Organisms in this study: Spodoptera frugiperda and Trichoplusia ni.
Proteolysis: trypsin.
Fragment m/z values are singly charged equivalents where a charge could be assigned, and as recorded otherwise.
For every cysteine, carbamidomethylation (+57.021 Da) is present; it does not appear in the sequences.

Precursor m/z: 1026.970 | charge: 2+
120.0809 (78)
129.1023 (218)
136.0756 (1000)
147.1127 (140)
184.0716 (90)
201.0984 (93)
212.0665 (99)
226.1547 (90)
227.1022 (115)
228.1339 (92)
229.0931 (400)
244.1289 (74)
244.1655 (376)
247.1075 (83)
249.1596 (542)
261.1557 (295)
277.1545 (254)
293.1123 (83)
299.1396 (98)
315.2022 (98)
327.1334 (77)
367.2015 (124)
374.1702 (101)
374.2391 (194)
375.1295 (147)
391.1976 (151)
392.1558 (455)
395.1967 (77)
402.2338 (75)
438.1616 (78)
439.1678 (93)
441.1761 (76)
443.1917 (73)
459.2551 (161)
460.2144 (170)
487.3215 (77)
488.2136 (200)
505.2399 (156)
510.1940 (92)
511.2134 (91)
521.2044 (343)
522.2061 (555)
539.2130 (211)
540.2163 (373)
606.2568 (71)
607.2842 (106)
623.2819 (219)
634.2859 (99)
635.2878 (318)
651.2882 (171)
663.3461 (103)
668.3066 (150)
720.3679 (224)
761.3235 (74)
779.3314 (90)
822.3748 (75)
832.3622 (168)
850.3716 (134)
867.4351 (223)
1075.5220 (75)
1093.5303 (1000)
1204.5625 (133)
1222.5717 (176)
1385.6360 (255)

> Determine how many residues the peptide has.
Length: 18 residues.

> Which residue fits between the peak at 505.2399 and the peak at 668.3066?
The interval measures 163.0667 and matches tyrosine (Y), residue mass 163.0633.

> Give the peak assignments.
immonium F: 120.0809
y1-H2O: 129.1023
immonium Y: 136.0756
y1: 147.1127
NN-CO internal: 201.0984
y2-H2O: 226.1547
EP internal: 227.1022
IN internal: 228.1339
NN internal: 229.0931
y2: 244.1655
a2: 249.1596
b2: 277.1545
YE internal: 293.1123
YY-CO internal: 299.1396
y3: 315.2022
YY internal: 327.1334
b3-NH3: 374.1702
b3: 391.1976
NNY internal: 392.1558
y4: 402.2338
NYY internal: 441.1761
y5: 459.2551
b4-NH3: 488.2136
b4: 505.2399
y7: 663.3461
b5: 668.3066
y8: 720.3679
y9: 867.4351
y11-H2O: 1075.5220
y11: 1093.5303
y12-H2O: 1204.5625
y12: 1222.5717
y13: 1385.6360

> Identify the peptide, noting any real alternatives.
YINNYYEPEFGGFGSAPK
Assignment confidence: confident, 99%

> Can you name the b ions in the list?
b2, b3, b4 and b5.

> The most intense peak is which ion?
m/z 1093.5303 = y11; the last 11 residues (PEFGGFGSAPK), charge 1+.

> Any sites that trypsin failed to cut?
Count: 0.

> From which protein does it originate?
Spermatogenesis-associated protein 20 isoform X2 (LOC118264075, A0A9R0CX91, Spodoptera frugiperda), residues 290 to 307 (not unique: other genes encoding it, 1).